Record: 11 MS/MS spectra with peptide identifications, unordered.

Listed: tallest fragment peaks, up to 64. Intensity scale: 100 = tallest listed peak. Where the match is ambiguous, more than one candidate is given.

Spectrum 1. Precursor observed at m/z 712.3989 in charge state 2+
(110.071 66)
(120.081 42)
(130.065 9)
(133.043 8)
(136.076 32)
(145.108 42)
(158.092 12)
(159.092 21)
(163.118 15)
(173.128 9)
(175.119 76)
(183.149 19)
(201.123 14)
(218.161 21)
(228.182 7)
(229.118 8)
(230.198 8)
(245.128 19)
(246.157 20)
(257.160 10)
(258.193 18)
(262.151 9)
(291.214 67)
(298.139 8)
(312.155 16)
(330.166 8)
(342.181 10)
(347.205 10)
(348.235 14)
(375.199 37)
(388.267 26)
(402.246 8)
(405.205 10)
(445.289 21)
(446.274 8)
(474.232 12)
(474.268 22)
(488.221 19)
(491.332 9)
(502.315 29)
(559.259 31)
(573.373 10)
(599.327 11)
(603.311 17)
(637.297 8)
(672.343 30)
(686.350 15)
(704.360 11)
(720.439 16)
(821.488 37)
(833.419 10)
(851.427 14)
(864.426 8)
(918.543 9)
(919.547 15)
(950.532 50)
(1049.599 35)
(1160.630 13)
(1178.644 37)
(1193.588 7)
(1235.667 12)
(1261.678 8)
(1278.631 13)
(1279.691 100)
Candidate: [iTRAQ4plex]-TEVETFVSLVR
Assignment confidence: 0.99
Modifications: an iTRAQ 4-plex tag on the N-terminus
Matched intensity: 45%
Protein match: Inositol 1,4,5-trisphosphate-gated calcium channel ITPR3 (Itpr3, P70227)
Identified fragments: {"y1": 175.119, "y5": 573.373, "y6": 720.439, "y7": 821.488, "y8": 950.532, "y9": 1049.599, "y10": 1178.644, "b1": 246.157, "b2": 375.199, "b3": 474.268, "b4": 603.311, "b5": 704.360, "b6": 851.427, "y1-NH3": 158.092, "y2-NH3": 257.160, "y7-H2O++": 402.246, "y10-H2O": 1160.630, "b5-H2O": 686.350, "b6-H2O": 833.419, "a1": 218.161, "a2": 347.205, "a3": 446.274, "int. VET-H2O": 312.155, "int. VET": 330.166, "immonium F": 120.081, "cleaved tag": 145.108}

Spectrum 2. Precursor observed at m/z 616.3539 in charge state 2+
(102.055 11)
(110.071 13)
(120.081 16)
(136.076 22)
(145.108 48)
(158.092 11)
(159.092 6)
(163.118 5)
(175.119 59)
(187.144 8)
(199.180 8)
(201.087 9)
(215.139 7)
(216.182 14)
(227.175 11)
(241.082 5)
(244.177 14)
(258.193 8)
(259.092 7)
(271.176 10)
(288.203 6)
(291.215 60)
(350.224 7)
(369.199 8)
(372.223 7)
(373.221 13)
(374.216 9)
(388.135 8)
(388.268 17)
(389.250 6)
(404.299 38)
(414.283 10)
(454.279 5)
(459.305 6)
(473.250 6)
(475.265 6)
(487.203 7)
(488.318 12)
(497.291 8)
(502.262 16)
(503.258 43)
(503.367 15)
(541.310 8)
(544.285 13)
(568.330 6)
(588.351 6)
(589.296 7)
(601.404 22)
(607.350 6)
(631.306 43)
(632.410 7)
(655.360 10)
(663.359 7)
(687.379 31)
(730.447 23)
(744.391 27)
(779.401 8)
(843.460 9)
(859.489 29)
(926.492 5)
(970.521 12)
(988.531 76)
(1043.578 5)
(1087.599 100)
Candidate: [iTRAQ4plex]-VEEEIVTLR
Assignment confidence: 0.99
Modifications: an iTRAQ 4-plex tag on the N-terminus
Matched intensity: 46%
Protein match: Tumor protein D54 (Tpd52l2, Q9CYZ2)
Identified fragments: {"y1": 175.119, "y2": 288.203, "y3": 389.250, "y4": 488.318, "y5": 601.404, "y6": 730.447, "y7": 859.489, "y8": 988.531, "b1": 244.177, "b2": 373.221, "b3": 502.262, "b4": 631.306, "b5": 744.391, "b6": 843.460, "y1-NH3": 158.092, "y2-NH3": 271.176, "y3-NH3": 372.223, "y8-H2O": 970.521, "b7-H2O": 926.492, "a1": 216.182, "precursor-H2O++": 607.350, "int. EEE": 388.135, "immonium E": 102.055, "cleaved tag": 145.108}

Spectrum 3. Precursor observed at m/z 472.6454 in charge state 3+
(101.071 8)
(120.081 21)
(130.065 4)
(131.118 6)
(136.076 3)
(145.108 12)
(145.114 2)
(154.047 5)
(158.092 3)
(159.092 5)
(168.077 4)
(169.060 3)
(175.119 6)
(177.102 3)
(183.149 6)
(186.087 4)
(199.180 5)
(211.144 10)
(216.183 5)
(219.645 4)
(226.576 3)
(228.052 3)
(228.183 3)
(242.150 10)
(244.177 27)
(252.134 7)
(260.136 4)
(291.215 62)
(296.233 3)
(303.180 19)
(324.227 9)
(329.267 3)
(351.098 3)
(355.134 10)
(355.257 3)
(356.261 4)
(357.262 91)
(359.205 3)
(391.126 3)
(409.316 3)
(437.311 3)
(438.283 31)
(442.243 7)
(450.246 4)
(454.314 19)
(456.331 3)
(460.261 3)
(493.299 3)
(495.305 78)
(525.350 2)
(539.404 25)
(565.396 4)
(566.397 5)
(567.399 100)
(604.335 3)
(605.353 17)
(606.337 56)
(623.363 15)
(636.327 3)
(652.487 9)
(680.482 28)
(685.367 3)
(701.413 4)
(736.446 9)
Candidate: [iTRAQ4plex]-VIPLIIQGFK[iTRAQ4plex]
Assignment confidence: 0.99
Modifications: an iTRAQ 4-plex tag on the N-terminus and an iTRAQ 4-plex tag on K10
Matched intensity: 80%
Protein match: Selenide, water dikinase 1 (Sephs1, Q8BH69)
Identified fragments: {"y1": 291.215, "y2": 438.283, "y2++": 219.645, "y3": 495.305, "y4": 623.363, "y5": 736.446, "b1": 244.177, "b2": 357.262, "b3": 454.314, "b4": 567.399, "b5": 680.482, "y4-H2O": 605.353, "y4-NH3": 606.337, "a1": 216.183, "a2": 329.267, "a4": 539.404, "a5": 652.487, "int. QG-CO": 158.092, "int. IP-CO": 183.149, "int. QG": 186.087, "int. IP": 211.144, "int. IQ": 242.150, "int. IPL": 324.227, "int. IPLI": 437.311, "immonium Q": 101.071, "immonium F": 120.081, "cleaved tag": 145.108}

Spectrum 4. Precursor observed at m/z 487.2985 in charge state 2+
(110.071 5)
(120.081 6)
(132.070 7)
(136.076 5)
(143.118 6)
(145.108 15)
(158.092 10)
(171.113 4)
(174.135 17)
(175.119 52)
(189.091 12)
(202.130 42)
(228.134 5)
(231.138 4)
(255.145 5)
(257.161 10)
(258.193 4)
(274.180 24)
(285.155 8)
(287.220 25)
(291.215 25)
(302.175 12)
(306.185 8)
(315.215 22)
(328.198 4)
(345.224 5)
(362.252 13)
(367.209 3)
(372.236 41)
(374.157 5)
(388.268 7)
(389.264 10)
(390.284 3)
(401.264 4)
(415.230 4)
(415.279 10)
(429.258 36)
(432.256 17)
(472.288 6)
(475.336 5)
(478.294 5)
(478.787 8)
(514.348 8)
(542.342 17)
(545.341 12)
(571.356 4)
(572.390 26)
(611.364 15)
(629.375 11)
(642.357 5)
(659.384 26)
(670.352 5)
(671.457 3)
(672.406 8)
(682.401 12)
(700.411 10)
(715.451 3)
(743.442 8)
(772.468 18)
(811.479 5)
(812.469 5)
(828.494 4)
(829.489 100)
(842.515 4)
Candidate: [iTRAQ4plex]-GLNISAVR
Assignment confidence: 0.99
Modifications: an iTRAQ 4-plex tag on the N-terminus
Matched intensity: 51%
Protein match: Eukaryotic translation initiation factor 4B (Eif4b, Q8BGD9)
Identified fragments: {"y1": 175.119, "y3": 345.224, "y4": 432.256, "y5": 545.341, "y6": 659.384, "y7": 772.468, "b1": 202.130, "b2": 315.215, "b3": 429.258, "b4": 542.342, "b5": 629.375, "b6": 700.411, "y1-NH3": 158.092, "y2-NH3": 257.161, "y3-NH3": 328.198, "y4-NH3": 415.230, "y6-NH3": 642.357, "b5-H2O": 611.364, "b6-H2O": 682.401, "a1": 174.135, "a2": 287.220, "a3": 401.264, "a4": 514.348, "precursor-H2O++": 478.294, "precursor-NH3++": 478.787, "int. AV-CO": 143.118, "int. AV": 171.113, "int. LN": 228.134, "cleaved tag": 145.108}

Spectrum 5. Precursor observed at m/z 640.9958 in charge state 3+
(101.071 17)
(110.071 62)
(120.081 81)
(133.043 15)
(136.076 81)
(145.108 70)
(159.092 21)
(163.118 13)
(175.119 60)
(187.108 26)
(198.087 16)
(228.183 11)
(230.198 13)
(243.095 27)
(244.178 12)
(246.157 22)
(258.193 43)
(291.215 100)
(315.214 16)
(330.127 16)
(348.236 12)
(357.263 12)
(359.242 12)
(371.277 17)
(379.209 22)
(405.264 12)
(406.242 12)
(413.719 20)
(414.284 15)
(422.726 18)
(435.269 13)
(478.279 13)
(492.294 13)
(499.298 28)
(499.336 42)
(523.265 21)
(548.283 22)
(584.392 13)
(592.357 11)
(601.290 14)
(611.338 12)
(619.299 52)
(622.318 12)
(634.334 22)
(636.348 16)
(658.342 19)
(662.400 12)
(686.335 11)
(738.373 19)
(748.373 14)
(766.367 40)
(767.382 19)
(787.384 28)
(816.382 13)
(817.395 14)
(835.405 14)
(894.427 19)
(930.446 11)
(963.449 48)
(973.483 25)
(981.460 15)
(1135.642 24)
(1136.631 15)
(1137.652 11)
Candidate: [iTRAQ4plex]-IFNDNSLSVEAFQHR
Assignment confidence: 0.99
Modifications: an iTRAQ 4-plex tag on the N-terminus
Matched intensity: 32%
Protein match: Signal transducer and transcription activator 6 (Stat6, P52633)
Identified fragments: {"y1": 175.119, "y5": 658.342, "y6": 787.384, "y8": 973.483, "b1": 258.193, "b2": 405.264, "b4": 634.334, "b5": 748.373, "b6": 835.405, "b6-H2O": 817.395, "a1": 230.198, "immonium Q": 101.071, "immonium H": 110.071, "immonium F": 120.081, "cleaved tag": 145.108}

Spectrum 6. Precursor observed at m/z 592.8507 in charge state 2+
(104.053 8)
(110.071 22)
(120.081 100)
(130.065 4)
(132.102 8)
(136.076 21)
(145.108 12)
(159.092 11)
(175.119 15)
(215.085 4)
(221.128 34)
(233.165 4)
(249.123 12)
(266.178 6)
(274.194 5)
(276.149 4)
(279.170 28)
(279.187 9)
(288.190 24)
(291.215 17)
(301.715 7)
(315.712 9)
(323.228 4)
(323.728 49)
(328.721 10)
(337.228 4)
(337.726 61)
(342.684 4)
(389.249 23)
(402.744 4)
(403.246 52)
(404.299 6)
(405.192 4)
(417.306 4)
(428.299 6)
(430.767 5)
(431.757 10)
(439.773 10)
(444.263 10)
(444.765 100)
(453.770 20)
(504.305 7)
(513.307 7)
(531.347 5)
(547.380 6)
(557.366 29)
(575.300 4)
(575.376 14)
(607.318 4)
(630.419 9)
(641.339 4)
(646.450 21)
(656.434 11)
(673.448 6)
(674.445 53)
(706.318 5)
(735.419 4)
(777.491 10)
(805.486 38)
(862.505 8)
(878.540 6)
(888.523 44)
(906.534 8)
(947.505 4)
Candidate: [iTRAQ4plex]-K[iTRAQ4plex]GTVMTFL
Assignment confidence: 0.99
Modifications: an iTRAQ 4-plex tag on the N-terminus and an iTRAQ 4-plex tag on K1
Matched intensity: 65%
Protein match: D-dopachrome decarboxylase (Ddt, O35215)
Identified fragments: {"y1": 132.102, "y2": 279.170, "b1": 417.306, "b3": 575.376, "b4": 674.445, "b4++": 337.726, "b5": 805.486, "b5++": 403.246, "b6": 906.534, "b6++": 453.770, "b3-H2O": 557.366, "b4-H2O": 656.434, "b4-H2O++": 328.721, "b6-H2O": 888.523, "b6-H2O++": 444.765, "a3": 547.380, "a4": 646.450, "a5": 777.491, "a6": 878.540, "int. TF-CO": 221.128, "int. TF": 249.123, "immonium M": 104.053, "immonium F": 120.081, "cleaved tag": 145.108}

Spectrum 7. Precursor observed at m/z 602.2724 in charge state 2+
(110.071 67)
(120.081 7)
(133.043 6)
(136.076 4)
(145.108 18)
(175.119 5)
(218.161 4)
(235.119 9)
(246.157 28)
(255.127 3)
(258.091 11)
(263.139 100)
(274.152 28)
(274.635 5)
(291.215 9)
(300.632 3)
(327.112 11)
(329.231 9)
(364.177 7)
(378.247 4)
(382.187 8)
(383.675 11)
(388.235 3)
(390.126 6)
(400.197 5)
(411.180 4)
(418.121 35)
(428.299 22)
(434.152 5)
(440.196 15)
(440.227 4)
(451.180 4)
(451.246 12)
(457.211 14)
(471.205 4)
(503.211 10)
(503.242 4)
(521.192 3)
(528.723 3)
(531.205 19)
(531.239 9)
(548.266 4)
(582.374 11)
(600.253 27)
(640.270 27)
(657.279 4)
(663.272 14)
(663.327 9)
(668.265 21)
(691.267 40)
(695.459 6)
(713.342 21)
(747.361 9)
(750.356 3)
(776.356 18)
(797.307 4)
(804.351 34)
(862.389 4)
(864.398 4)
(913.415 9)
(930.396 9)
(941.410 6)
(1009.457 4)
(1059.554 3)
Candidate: [iTRAQ4plex]-EPC[Carbamidomethyl]C[Carbamidomethyl]LHPF
Assignment confidence: 0.99
Modifications: an iTRAQ 4-plex tag on the N-terminus, carbamidomethylation on C3 and carbamidomethylation on C4
Matched intensity: 63%
Protein match: Sperm-associated antigen 11B (Spag11b, Q3UW43)
Identified fragments: {"y2": 263.139, "y3": 400.197, "y7": 930.396, "b1": 274.152, "b3": 531.239, "b4": 691.267, "b5": 804.351, "b6": 941.410, "b6++": 471.205, "y3-H2O": 382.187, "a1": 246.157, "a3": 503.242, "a4": 663.272, "a5": 776.356, "a6": 913.415, "int. HP": 235.119, "int. PC[Carbamidomethyl]": 258.091, "int. C[Carbamidomethyl]LH": 411.180, "int. PC[Carbamidomethyl]C[Carbamidomethyl]": 418.121, "int. C[Carbamidomethyl]C[Carbamidomethyl]L": 434.152, "int. PC[Carbamidomethyl]C[Carbamidomethyl]L": 531.205, "int. PC[Carbamidomethyl]C[Carbamidomethyl]LH": 668.265, "immonium H": 110.071, "immonium F": 120.081, "immonium C(cam)": 133.043, "cleaved tag": 145.108}

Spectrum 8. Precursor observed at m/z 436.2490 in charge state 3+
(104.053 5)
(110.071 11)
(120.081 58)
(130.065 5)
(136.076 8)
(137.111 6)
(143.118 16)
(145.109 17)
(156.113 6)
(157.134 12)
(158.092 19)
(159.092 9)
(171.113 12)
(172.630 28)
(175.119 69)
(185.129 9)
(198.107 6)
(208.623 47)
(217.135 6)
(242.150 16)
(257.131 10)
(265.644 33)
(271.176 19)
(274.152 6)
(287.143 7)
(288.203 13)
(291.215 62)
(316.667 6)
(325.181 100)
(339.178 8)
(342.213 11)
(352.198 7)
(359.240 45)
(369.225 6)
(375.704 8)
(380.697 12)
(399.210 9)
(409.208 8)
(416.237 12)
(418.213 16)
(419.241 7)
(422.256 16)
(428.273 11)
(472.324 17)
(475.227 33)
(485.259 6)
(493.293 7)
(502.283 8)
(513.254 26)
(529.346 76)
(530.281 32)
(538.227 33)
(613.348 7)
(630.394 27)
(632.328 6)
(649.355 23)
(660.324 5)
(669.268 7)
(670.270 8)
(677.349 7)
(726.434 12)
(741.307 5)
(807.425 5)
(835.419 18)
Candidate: [iTRAQ4plex]-RDNFTGLALR
Assignment confidence: 0.99
Modifications: an iTRAQ 4-plex tag on the N-terminus
Matched intensity: 61%
Protein match: Kelch-like protein 10 (Klhl10, Q9D5V2)
Identified fragments: {"y1": 175.119, "y2": 288.203, "y3": 359.240, "y4": 472.324, "y5": 529.346, "y6": 630.394, "b2": 416.237, "b2++": 208.623, "b3": 530.281, "b3++": 265.644, "b4": 677.349, "b4++": 339.178, "b6": 835.419, "b6++": 418.213, "y1-NH3": 158.092, "y2-NH3": 271.176, "y3-NH3": 342.213, "b2-NH3": 399.210, "b3-NH3": 513.254, "b3-NH3++": 257.131, "b4-NH3": 660.324, "b5-H2O++": 380.697, "b6-H2O++": 409.208, "a3": 502.283, "a4": 649.355, "a6": 807.425, "int. GL-CO": 143.118, "int. LA-CO": 157.134, "int. GL": 171.113, "int. LA": 185.129, "int. GLA": 242.150, "immonium F": 120.081, "cleaved tag": 145.109}

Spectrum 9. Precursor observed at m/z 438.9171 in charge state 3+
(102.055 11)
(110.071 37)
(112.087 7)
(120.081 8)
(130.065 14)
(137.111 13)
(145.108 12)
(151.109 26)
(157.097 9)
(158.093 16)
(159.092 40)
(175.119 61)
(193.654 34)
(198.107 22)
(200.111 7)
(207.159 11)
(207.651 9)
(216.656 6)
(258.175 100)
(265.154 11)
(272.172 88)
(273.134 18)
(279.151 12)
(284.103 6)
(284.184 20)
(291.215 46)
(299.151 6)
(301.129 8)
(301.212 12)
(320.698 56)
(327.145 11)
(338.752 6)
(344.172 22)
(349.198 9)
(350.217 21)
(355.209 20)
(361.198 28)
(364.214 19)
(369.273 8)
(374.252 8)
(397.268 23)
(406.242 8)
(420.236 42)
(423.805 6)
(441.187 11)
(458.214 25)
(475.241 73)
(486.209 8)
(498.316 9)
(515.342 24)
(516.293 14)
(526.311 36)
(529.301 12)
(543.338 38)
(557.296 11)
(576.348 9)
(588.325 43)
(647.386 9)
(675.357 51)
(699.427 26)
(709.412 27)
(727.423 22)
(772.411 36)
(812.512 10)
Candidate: [iTRAQ4plex]-RLEPSLNWR
Assignment confidence: 0.99
Modifications: an iTRAQ 4-plex tag on the N-terminus
Matched intensity: 60%
Protein match: Outer dynein arm-docking complex subunit 2 (Odad2, B2RY50)
Identified fragments: {"y1": 175.119, "y2": 361.198, "y3": 475.241, "y4": 588.325, "y5": 675.357, "y6": 772.411, "b1": 301.212, "b1++": 151.109, "b2++": 207.651, "b3": 543.338, "b3++": 272.172, "b4++": 320.698, "b5": 727.423, "b5++": 364.214, "y1-NH3": 158.093, "y2-NH3": 344.172, "y3-NH3": 458.214, "b2-NH3": 397.268, "b3-NH3": 526.311, "b5-H2O": 709.412, "b5-H2O++": 355.209, "a3": 515.342, "a5": 699.427, "int. NW-CO": 273.134, "int. NW": 301.129, "immonium E": 102.055, "immonium R-NH3": 112.087, "immonium W": 159.092, "cleaved tag": 145.108}

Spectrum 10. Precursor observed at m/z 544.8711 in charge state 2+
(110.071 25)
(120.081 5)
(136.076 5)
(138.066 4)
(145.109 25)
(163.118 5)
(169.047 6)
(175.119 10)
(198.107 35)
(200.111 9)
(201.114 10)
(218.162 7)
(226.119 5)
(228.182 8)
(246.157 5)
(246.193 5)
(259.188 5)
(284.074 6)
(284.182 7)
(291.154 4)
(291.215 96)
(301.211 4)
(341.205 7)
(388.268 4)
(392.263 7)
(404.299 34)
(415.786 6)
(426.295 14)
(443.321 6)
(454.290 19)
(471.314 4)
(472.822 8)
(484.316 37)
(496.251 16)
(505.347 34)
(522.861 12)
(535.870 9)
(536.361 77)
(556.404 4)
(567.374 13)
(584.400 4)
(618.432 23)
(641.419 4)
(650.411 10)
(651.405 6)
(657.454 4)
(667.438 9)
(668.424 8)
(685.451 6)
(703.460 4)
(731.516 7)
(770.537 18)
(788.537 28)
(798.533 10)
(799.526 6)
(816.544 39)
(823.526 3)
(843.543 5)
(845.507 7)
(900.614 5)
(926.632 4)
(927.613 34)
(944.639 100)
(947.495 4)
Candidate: [iTRAQ4plex]-RGILTLK[iTRAQ4plex]
Assignment confidence: 0.99
Modifications: an iTRAQ 4-plex tag on the N-terminus and an iTRAQ 4-plex tag on K7
Matched intensity: 47%
Identified fragments: {"y1": 291.215, "y2": 404.299, "y3": 505.347, "y4": 618.432, "y5": 731.516, "y6": 788.537, "b1": 301.211, "b3": 471.314, "b4": 584.400, "b5": 685.451, "b6": 798.533, "b2-NH3": 341.205, "b3-NH3": 454.290, "b4-NH3": 567.374, "b5-H2O": 667.438, "b5-NH3": 668.424, "a3": 443.321, "a4": 556.404, "a5": 657.454, "a6": 770.537, "precursor-H2O++": 535.870, "precursor-NH3++": 536.361, "cleaved tag": 145.109}

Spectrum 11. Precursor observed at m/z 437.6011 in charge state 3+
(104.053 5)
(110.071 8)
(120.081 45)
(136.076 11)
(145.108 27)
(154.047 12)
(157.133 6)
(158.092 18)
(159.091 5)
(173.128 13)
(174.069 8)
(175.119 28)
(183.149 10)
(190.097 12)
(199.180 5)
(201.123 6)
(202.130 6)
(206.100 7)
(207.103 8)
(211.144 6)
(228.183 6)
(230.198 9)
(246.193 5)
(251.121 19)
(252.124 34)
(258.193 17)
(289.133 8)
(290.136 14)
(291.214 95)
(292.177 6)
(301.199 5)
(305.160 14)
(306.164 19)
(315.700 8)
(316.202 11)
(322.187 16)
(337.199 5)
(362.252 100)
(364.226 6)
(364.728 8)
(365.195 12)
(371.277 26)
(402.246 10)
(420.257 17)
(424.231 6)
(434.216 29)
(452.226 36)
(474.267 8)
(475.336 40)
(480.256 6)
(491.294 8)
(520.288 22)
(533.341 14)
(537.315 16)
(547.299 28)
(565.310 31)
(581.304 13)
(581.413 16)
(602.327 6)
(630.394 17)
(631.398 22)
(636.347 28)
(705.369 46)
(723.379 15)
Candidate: [iTRAQ4plex]-GYSLASLLAK[iTRAQ4plex]
Assignment confidence: 0.99
Modifications: an iTRAQ 4-plex tag on the N-terminus and an iTRAQ 4-plex tag on K10
Matched intensity: 49%
Protein match: Dual E2 ubiquitin-conjugating enzyme/E3 ubiquitin-protein ligase BIRC6 (Birc6, O88738)
Identified fragments: {"y1": 291.214, "y2": 362.252, "y3": 475.336, "b1": 202.130, "b2": 365.195, "b3": 452.226, "b4": 565.310, "b5": 636.347, "b6": 723.379, "b3-H2O": 434.216, "b4-H2O": 547.299, "b6-H2O": 705.369, "a2": 337.199, "a3": 424.231, "a4": 537.315, "int. SL-CO": 173.128, "int. SL": 201.123, "immonium Y": 136.076, "cleaved tag": 145.108}

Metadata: Source species: Mus musculus. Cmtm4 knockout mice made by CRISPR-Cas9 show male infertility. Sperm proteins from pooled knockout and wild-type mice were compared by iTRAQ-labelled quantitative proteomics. Sample details: material: sperm; itraq mix: Cmtm4 knockout and wild type. Enzyme used for proteolysis: trypsin. Spectra were acquired on Q Exactive.